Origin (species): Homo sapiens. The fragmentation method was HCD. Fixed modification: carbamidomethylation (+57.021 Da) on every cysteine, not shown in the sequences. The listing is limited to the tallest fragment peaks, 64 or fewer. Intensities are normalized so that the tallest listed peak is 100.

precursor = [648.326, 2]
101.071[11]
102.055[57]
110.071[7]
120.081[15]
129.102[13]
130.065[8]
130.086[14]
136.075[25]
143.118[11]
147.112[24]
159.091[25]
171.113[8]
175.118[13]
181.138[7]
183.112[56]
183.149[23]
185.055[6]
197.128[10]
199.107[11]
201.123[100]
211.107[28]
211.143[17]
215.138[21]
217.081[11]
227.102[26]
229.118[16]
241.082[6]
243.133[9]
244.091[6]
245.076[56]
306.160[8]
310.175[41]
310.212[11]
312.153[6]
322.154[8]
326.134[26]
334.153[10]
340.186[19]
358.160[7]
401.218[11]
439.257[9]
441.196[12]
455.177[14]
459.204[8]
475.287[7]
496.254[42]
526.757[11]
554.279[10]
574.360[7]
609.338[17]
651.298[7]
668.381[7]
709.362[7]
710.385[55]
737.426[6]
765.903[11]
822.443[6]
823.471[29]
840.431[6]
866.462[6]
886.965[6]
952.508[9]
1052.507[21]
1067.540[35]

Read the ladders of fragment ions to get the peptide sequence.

From precursor m/z 648.326 and charge 2+, the neutral mass comes to 1294.637 Da.

y series, C-terminal end first, starting from the mass of water plus a proton (19.018):
y1 147.112: +128.094 = K
y2 310.175: +163.063 = Y
y3 496.254: +186.079 = W
y4 609.338: +113.084 = L/I
y5 710.385: +101.047 = T
y6 823.471: +113.086 = L/I
y7 952.508: +129.037 = E
y8 1067.540: +115.032 = D
Last y ion to whole peptide (MH+): 228.10 = a gap that fits D + L/I, or E + V, or M + P, or N + N (order open)

So far the sequence reads <gap 228.10>DELTLWYK, with masses in place of the unread parts. L is written for L/I.

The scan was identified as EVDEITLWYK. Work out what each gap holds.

- EV: calculated 228.111, observed 228.10
Whole peptide: calculated 1294.645 Da, measured 1294.637.

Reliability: confident, 99%
Ion assignments: a1 = 102.06, y1-H2O = 129.10, y1-NH3 = 130.09, imm(Y) = 136.08, y1 = 147.11, imm(W) = 159.09, internal IT-H2O = 197.13, a2 = 201.12, b2-H2O = 211.11, internal IT = 215.14, internal DE-CO = 217.08, b2 = 229.12, internal EI = 243.13, internal DE = 245.08, y2 = 310.18, b3-H2O = 326.13, internal DEI = 358.16, internal TLW = 401.22, b4-H2O = 455.18, y3 = 496.25, y4 = 609.34, y5 = 710.39, y6 = 823.47, y7 = 952.51, y8 = 1067.54